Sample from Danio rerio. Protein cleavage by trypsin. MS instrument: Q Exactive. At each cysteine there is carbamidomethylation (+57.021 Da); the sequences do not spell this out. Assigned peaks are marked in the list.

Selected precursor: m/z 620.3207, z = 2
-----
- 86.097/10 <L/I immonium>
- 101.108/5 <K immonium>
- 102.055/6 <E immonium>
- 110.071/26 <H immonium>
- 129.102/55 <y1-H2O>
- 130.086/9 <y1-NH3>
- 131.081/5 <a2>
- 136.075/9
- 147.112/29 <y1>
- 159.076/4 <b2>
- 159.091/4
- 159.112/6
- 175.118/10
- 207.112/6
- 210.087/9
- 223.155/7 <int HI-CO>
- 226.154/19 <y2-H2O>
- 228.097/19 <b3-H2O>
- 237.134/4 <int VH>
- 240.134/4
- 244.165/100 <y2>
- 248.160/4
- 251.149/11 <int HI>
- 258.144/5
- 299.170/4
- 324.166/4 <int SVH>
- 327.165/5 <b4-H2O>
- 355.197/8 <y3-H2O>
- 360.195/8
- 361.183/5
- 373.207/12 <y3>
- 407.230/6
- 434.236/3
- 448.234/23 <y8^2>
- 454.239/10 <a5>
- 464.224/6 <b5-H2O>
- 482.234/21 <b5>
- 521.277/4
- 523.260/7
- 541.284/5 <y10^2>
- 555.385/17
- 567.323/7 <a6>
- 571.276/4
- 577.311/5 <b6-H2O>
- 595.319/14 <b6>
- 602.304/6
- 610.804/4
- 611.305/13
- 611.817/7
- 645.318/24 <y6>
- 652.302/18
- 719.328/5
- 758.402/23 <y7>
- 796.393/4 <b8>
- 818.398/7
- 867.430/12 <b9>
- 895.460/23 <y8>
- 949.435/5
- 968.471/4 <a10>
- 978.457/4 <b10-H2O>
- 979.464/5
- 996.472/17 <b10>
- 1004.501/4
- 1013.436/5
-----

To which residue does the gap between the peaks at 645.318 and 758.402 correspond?
The gap equals 113.084 and corresponds to leucine or isoleucine (L/I), which has a residue mass of 113.084.

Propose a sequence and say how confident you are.
GTSVHISNAEPK (99%)

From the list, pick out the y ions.
y1, y2, y3, y6, y7, y8 and y10.

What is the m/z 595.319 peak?
m/z 595.319 is labelled b6, which refers to the first 6 residues (GTSVHI), charge 1+.

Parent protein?
TAR DNA binding protein, like isoform X1 (tardbpa, A0AC58IJ45), residues 258 to 269.

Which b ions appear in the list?
b2, b5, b6, b8, b9 and b10.